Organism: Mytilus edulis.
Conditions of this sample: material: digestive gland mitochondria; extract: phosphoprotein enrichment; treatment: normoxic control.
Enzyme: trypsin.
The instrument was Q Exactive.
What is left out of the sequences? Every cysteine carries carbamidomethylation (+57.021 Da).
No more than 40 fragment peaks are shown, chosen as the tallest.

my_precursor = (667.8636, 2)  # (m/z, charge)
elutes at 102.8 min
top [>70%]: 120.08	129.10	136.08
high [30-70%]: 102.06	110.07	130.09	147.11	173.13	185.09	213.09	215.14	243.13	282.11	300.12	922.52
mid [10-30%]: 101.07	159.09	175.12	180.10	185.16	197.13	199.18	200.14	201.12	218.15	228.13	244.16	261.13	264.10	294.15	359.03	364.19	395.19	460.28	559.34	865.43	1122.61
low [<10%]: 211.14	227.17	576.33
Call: DPSLTYVVLEAK
Match confidence: very high, 99%
Chemical formula: C61H99N13O20
Calculated mass: 1333.7129 Da
Precursor mass error: -0.2 ppm
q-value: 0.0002
Protein match: Amine oxidase (MEDL_8773, A0A8S3QEP6)
Position in protein: 27-38
Protein's organism: Mytilus edulis
Neutral mass: 1333.713 Da
Fragment assignments: y1-H2O (129.10) | Imm-Y (136.08) | b3-H2O (282.11) | int LT (215.14) | a2 (185.09) | y1 (147.11) | b3 (300.12) | y8 (922.52) | int LE (243.13) | b2 (213.09) | y1-NH3 (130.09) | Imm-E (102.06) | y5 (559.34) | y2 (218.15) | y2-NH3 (201.12) | int TYV (364.19) | int LT-H2O (197.13) | y4 (460.28) | y2-H2O (200.14) | b4-H2O (395.19)